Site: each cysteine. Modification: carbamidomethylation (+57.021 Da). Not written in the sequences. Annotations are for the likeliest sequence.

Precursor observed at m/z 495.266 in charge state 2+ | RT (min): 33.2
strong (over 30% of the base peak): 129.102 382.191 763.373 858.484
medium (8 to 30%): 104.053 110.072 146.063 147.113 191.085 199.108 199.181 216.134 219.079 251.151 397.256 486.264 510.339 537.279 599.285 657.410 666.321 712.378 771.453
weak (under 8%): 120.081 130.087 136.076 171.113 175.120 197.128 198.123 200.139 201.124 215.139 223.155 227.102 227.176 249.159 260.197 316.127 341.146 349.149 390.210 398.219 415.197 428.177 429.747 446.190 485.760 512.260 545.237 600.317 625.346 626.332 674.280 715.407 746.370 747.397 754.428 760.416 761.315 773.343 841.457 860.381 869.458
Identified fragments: {"129.102": "y1-H2O", "858.484": "y7", "397.256": "y3", "191.085": "a2", "771.453": "y6", "657.410": "y5", "104.053": "Imm-M", "147.113": "y1", "510.339": "y4", "486.264": "p-H2O 2+", "219.079": "b2", "110.072": "Imm-H", "260.197": "y2", "120.081": "Imm-F", "130.087": "y1-NH3", "512.260": "int(NFLH)", "841.457": "y7-NH3", "429.747": "y7 2+", "754.428": "y6-NH3", "349.149": "int(SNF)", "398.219": "int(FLH)"}
First choice: MSNFLHLK - 99%
Modifications: none | Chemical formula: C45H72N12O11S | Residues whose order the peaks leave open: none

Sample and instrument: The sample: run type: standard. Fragment ions were generated by HCD. Origin: chemical peptide synthesis.